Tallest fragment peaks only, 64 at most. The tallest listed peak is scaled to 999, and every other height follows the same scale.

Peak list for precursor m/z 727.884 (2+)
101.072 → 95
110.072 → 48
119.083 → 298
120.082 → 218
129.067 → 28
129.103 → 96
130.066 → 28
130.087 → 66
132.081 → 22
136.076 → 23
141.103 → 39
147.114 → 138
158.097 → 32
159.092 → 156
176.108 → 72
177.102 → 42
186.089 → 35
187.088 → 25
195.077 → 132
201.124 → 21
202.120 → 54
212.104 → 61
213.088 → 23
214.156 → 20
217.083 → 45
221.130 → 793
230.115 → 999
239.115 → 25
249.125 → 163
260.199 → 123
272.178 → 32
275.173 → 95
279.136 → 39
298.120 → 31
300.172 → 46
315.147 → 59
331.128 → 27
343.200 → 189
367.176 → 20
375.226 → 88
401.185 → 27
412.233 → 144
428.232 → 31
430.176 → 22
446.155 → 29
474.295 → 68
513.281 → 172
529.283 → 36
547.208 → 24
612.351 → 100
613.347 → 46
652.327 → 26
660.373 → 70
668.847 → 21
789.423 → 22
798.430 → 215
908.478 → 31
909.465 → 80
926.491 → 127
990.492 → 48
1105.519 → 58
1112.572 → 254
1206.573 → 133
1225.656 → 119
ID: TQIWQWVTHGAK
Estimated probability: 0.99
Mods: none; Chemical formula: C68H99N19O17; Theoretical neutral mass: 1453.7466 Da; Explained intensity: 56%; Cleavages seen: 9 of 11; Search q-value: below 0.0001; Protein match: Malate synthase (MLS1, Q5APD2); Position in protein: 467-478; Protein's organism: Candida albicans; Measured neutral mass: 1453.753 Da
Explained peaks: 101.072 -> imm Q, 110.072 -> imm H, 129.067 -> internal GA, 129.103 -> y1-H2O, 130.087 -> y1-NH3, 147.114 -> y1, 159.092 -> imm W, 201.124 -> y2-NH3, 202.120 -> a2, 212.104 -> b2-H2O, 213.088 -> b2-NH3, 230.115 -> b2, 239.115 -> internal TH, 272.178 -> internal IW-CO, 275.173 -> y3, 300.172 -> internal IW, 315.147 -> internal WQ, 343.200 -> b3, 367.176 -> internal THGA, 412.233 -> y4, 428.232 -> internal QIW, 513.281 -> y5, 529.283 -> b4, 612.351 -> y6, 668.847 -> y11-NH3++, 798.430 -> y7, 908.478 -> y8-H2O, 909.465 -> y8-NH3, 926.491 -> y8, 1112.572 -> y9, 1225.656 -> y10
Further peaks fit a co-eluting peptide: TFTDSNEWVDLK [z=2] - 249.125 -> b2, 260.199 -> y2, 375.226 -> y3, 474.295 -> y4, 660.373 -> y5, 789.423 -> y6, 990.492 -> y8, 1105.519 -> y9, 1206.573 -> y10

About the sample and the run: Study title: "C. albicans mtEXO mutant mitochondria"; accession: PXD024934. Organism(s): Candida albicans. Conditions of this sample: material: isolated mitochondria; extract: FASP trypsin digest. Digestion protease: trypsin. Spectra from LTQ Orbitrap Elite, fragmentation method HCD.